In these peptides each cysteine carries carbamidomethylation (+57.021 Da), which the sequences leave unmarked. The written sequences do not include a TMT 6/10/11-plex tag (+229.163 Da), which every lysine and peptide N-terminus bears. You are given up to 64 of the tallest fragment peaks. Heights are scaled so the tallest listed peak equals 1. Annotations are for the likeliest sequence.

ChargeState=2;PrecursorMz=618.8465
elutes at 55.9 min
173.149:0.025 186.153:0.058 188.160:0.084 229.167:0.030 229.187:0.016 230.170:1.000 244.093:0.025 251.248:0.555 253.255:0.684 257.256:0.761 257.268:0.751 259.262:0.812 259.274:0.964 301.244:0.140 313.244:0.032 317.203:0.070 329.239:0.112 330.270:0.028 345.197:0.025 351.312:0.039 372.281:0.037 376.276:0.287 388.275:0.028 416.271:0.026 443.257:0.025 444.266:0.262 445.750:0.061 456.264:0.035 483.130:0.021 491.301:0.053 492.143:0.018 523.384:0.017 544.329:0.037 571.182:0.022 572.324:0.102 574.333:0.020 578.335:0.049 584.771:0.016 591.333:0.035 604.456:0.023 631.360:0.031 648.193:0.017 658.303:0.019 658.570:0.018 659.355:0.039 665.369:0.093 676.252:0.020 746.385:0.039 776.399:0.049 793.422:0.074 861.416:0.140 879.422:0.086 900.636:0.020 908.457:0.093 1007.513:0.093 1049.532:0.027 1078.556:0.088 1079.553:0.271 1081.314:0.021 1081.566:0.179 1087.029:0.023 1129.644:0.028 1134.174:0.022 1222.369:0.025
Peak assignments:
376.276: y1
491.301: y2
578.335: y3
665.369: y4
793.422: y5
908.457: y6
329.239: b1
444.266: b2
572.324: b3
659.355: b4
746.385: b5
861.416: b6
776.399: y5-NH3
301.244: a1
416.271: a2
544.329: a3
631.360: a4
230.170: tag ion
Possible sequences:
* VDQSSDK [99%]
PTMs: only the fixed ones; Molecular formula: C46[13C]8H91N11[15N]2O19; Mass error: +1.7 ppm; Explained intensity: 30%; Backbone bonds with an ion: 6 of 6; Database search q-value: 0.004; Protein match: Vitellogenin (MGAL_10B083961, A0A8B6F3S5); Species: Mytilus galloprovincialis; Peptide ends: one end was not made by the enzyme; Residues the ladder does not order: none

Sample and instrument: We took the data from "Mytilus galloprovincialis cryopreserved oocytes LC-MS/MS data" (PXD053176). The material is from Mytilus galloprovincialis. Proteins were cut into peptides with trypsin. Spectrometer: LTQ Orbitrap Elite.